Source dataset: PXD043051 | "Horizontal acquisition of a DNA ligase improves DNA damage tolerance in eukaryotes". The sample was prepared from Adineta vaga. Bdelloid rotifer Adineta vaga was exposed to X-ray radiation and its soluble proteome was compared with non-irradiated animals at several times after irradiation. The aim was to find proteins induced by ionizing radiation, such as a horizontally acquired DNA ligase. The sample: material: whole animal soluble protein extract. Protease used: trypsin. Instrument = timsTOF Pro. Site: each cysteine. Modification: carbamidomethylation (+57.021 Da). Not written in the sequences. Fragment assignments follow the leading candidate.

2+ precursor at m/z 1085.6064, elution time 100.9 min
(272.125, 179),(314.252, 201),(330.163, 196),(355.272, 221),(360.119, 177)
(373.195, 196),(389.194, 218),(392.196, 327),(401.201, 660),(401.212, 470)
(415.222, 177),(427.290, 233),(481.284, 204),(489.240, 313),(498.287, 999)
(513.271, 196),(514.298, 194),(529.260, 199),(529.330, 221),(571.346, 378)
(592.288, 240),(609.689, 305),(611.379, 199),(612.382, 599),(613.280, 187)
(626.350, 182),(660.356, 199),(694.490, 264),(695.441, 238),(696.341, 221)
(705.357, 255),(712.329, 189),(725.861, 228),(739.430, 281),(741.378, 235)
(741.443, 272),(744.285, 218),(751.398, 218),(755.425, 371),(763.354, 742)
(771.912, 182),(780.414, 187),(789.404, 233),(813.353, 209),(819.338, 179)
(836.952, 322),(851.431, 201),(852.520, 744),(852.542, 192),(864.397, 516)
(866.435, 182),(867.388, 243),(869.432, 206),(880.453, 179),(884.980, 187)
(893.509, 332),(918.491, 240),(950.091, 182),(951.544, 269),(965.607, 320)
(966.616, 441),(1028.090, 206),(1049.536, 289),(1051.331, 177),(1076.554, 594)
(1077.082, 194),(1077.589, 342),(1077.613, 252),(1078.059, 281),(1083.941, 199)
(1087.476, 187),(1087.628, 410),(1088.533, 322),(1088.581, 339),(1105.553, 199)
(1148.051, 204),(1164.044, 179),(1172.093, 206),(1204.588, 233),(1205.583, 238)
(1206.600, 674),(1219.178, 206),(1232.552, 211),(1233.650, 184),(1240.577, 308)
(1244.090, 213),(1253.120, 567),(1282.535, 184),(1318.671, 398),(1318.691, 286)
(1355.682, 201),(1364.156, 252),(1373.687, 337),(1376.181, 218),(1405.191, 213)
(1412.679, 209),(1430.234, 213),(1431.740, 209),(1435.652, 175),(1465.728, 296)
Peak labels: 592.29 y4, 763.35 y6, 864.40 y7, 1076.55 y9, 1205.58 y10, 1318.67 y11, 1431.74 y12, 780.41 y13(2+), 836.95 y14(2+), 893.51 y15(2+), 1028.09 y18(2+), 272.13 b3, 498.29 b5, 611.38 b6, 739.43 b7, 852.52 b8, 965.61 b9, 771.91 y13-NH3(2+), 884.98 y15-NH3(2+), 1077.61 b10-NH3, 1077.08 parent-NH3(2+), 1077.59 parent-NH3(2+) 13C
Possible peptides: {"DGVILLQLLEVLTGNECKR": "secure, 99%"}
Formula: C94H164N26O30S
Theoretical neutral mass: 2169.1827 Da
Cleavages seen: 12 of 18
Protein match: Calponin-homology (CH) domain-containing protein (EDS130_LOCUS1271, A0A813N4U5)
Protein positions: 75-93
Precursor neutral mass: 2169.198 Da
Residues whose order the peaks leave open: G2-V3, V11-L12, G14-N15, E16-R19